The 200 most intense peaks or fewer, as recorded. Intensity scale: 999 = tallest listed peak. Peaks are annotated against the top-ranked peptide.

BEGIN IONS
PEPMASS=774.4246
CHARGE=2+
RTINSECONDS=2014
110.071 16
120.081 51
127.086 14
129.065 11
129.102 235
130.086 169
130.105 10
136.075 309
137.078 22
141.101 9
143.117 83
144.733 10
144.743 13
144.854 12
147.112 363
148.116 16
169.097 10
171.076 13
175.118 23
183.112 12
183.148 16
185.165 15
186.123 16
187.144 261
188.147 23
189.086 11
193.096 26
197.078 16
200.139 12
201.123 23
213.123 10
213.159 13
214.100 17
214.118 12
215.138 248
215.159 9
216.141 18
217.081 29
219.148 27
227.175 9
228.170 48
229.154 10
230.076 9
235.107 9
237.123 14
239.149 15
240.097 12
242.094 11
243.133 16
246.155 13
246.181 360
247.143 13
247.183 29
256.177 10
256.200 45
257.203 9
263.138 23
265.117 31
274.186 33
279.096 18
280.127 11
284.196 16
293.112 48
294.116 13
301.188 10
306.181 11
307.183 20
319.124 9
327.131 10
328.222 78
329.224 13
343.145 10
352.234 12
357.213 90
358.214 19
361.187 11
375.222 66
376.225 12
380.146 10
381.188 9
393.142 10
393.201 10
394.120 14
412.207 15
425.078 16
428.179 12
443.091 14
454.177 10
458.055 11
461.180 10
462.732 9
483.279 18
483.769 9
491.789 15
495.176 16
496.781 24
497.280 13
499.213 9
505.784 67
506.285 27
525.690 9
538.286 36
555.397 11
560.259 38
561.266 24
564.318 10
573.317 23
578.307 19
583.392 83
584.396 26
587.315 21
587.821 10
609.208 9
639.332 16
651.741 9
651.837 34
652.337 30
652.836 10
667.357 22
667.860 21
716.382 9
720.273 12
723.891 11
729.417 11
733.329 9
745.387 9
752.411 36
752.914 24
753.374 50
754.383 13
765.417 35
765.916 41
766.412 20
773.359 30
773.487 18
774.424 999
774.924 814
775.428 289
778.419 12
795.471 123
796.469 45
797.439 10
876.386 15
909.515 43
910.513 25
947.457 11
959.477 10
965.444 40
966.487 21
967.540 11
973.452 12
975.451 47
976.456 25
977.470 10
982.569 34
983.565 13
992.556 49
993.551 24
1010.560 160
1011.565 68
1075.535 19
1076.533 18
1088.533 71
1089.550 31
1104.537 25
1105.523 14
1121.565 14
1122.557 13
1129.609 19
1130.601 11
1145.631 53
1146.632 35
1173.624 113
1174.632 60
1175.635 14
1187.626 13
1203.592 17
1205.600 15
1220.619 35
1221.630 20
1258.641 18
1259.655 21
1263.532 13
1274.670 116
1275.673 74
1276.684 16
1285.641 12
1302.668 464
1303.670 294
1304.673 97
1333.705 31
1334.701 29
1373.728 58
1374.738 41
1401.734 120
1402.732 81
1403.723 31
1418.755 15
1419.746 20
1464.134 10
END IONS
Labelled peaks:
* 147.112 = y1+ +K
* 246.181 = y2+ +V
* 375.222 = y3+ +E
* 538.286 = y4+ +Y
* 639.332 = y5+ +T
* 753.374 = y6+ +N
* 1121.565 = y9+ +RPD
* 1220.619 = y10+ +V
* 1333.705 = y11+ +I
* 667.357 = y11++
* 215.138 = b2+ +TL
* 328.222 = b3+ +I
* 583.392 = b5+ +VR
* 795.471 = b7+ +PD
* 909.515 = b8+ +N
* 1010.560 = b9+ +T
* 505.784 = b9++
* 1173.624 = b10+ +Y
* 587.315 = b10++
* 1302.668 = b11+ +E
* 651.837 = b11++
* 1401.734 = b12+ +V
* 129.102 = y1-H2O+
* 130.086 = y1-NH3+
* 228.170 = y2-H2O+
* 229.154 = y2-NH3+
* 357.213 = y3-H2O+
* 1104.537 = y9-NH3+
* 1203.592 = y10-NH3+
* 992.556 = b9-H2O+
* 496.781 = b9-H2O++
* 578.307 = b10-H2O++
* 1285.641 = b11-NH3+
* 187.144 = a2+
* 555.397 = a5+
* 982.569 = a9+
* 1145.631 = a10+
* 1274.670 = a11+
* 765.417 = prec-H2O++
* 765.916 = prec-NH3++
* 774.424 = prec++
* 185.165 = int(IV-CO)
* 213.159 = int(IV)
* 227.175 = int(LI)
* 230.076 = int(DN)
* 237.123 = int(TY-CO)
* 256.177 = int(VR)
* 265.117 = int(TY)
* 293.112 = int(YE)
* 327.131 = int(PDN)
* 428.179 = int(PDNT)
* 136.075 = imm. Y
* 130.105 = y1-H2O+ M+1
* 137.078 = imm. Y M+1
* 148.116 = y1+ M+1
* 188.147 = a2+ M+1
* 216.141 = b2+ M+1
* 247.183 = y2+ M+1
* 294.116 = int(YE) M+1
* 329.224 = b3+ M+1
* 358.214 = y3-H2O+ M+1
* 376.225 = y3+ M+1
* 497.280 = b9-H2O++ M+1
* 506.285 = b9++ M+1
* 584.396 = b5+ M+1
* 587.821 = b10++ M+1
* 652.337 = b11++ M+1
* 652.836 = b11++ M+2
* 667.860 = y11++ M+1
* 754.383 = y6+ M+1
* 766.412 = prec-NH3++ M+1
* 774.924 = prec++ M+1
* 775.428 = prec++ M+2
* 796.469 = b7+ M+1
* 910.513 = b8+ M+1
* 983.565 = a9+ M+1
* 993.551 = b9-H2O+ M+1
* 1011.565 = b9+ M+1
* 1146.632 = a10+ M+1
* 1174.632 = b10+ M+1
* 1175.635 = b10+ M+2
* 1221.630 = y10+ M+1
* 1275.673 = a11+ M+1
* 1276.684 = a11+ M+2
* 1303.670 = b11+ M+1
* 1304.673 = b11+ M+2
* 1334.701 = y11+ M+1
* 1402.732 = b12+ M+1
Likeliest peptide: TLIVRPDNTYEVK [99%]
Calculated mass: 1546.8355 Da
Explained intensity: 79%
Backbone bonds with an ion: 10 of 12
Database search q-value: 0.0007
Residues the ladder does not order: T1-L2, P6-D7

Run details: Sample details: material: liver. Protein cleavage by trypsin. The technique used to fragment the peptides was HCD.